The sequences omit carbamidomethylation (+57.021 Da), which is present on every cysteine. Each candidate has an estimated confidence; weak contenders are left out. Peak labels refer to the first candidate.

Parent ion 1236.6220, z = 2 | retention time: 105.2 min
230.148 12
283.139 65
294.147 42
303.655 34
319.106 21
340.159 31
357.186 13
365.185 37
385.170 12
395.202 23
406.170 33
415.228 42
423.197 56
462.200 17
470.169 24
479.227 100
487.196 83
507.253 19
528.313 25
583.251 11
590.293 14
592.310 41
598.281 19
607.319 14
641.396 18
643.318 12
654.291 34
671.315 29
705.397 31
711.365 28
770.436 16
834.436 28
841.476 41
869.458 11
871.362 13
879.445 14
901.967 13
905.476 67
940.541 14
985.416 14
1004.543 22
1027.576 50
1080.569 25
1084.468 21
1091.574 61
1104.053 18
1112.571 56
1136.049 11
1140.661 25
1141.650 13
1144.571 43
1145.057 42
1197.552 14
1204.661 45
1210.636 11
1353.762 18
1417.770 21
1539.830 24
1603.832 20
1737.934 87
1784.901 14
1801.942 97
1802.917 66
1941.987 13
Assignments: 230.148: y2-CH4SO, 283.139: int PAN, 294.147: y2, 319.106: int NGM[Oxidation], 340.159: int PANG, 365.185: y3, 385.170: int PTGE, 415.228: y4-CH4SO, 462.200: y4-NH3, 479.227: y4, 487.196: int PANGM[Oxidation], 507.253: b6-NH3, 528.313: y5-CH4SO, 592.310: y5, 598.281: int PTGENV, 607.319: b7-CH4SO, 641.396: y6-CH4SO, 643.318: a7, 654.291: b7-NH3, 671.315: b7, 705.397: y6, 770.436: y7-CH4SO, 834.436: y7, 841.476: y8-CH4SO, 905.476: y8, 940.541: y9-CH4SO, 1004.543: y9, 1027.576: y10-CH4SO, 1091.574: y10, 1112.571: y22-CH4SO(2+), 1136.049: y22-NH3(2+), 1140.661: y11-CH4SO, 1144.571: y22(2+), 1204.661: y11, 1417.770: y13, 1539.830: y15-CH4SO, 1603.832: y15, 1737.934: y17-CH4SO, 1784.901: y17-NH3, 1801.942: y17, 1941.987: y19-CH4SO
Rank 1: LAPANGM[Oxidation]PTGENVISVAELINAM[Oxidation]K
Confidence in the match: very high
Alternative assignments: none found
Modifications: oxidation on M7 and oxidation on M23
Explained intensity: 73%
Protein match: Mitochondrial proton/calcium exchanger protein (LETM1, O95202)
Neutral mass: 2471.229 Da
Order taken from the database: L1-A2, P3-M7, P8-T9, G10-E11, N12-V13, M23-K24

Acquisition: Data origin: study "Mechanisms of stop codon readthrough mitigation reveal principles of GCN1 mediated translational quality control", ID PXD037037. Organisms in this study: Caenorhabditis elegans and Homo sapiens. The proteins had been digested by trypsin. The mass spectrometer used was Q Exactive HF, with HCD as the fragmentation method.